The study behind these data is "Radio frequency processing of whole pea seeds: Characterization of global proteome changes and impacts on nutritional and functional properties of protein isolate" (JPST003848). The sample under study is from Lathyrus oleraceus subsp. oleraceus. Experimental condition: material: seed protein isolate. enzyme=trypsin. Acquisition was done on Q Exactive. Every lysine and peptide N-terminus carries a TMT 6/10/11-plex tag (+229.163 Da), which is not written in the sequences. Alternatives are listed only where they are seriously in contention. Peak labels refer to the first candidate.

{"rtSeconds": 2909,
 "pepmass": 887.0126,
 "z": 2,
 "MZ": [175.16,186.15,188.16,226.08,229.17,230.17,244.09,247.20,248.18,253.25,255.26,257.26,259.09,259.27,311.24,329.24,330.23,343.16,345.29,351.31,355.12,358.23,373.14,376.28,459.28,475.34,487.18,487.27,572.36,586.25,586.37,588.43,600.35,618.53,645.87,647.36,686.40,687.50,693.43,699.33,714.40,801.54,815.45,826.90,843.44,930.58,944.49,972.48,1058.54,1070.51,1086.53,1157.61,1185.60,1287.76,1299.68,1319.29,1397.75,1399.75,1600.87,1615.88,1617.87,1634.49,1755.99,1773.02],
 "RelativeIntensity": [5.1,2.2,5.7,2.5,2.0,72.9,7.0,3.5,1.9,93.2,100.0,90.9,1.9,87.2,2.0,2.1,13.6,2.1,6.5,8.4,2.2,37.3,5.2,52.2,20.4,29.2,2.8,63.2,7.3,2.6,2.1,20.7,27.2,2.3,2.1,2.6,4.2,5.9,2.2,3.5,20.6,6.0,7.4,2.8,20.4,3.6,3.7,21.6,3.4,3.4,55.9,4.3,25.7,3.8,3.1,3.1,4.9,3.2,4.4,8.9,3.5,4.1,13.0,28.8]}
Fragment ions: [(376.28, "y1 +K"), (475.34, "y2 +V"), (588.43, "y3 +I"), (687.50, "y4 +V"), (801.54, "y5 +N"), (930.58, "y6 +E"), (358.23, "b1 +Q"), (487.27, "b2 +E"), (600.35, "b3 +I"), (714.40, "b4 +N"), (843.44, "b5 +E"), (972.48, "b6 +E"), (1086.53, "b7 +N"), (1185.60, "b8 +V"), (1397.75, "b10 +IV"), (330.23, "a1"), (459.28, "a2"), (572.36, "a3"), (686.40, "a4"), (815.45, "a5"), (944.49, "a6"), (1773.02, "prec"), (226.08, "int. NE-H2O"), (244.09, "int. NE"), (259.09, "int. EE"), (343.16, "int. ENV"), (355.12, "int. NEE-H2O"), (373.14, "int. NEE"), (487.18, "int. NEEN"), (230.17, "intact tag")]
Candidates:
* QEINEENVIVK | 99%
Modifications: only the fixed ones
Formula: C72[13C]8H135N17[15N]2O25
Mass error: +1.2 ppm
Explained intensity: 54%
Precursor neutral mass: 1772.011 Da
Stretches of unproven order: none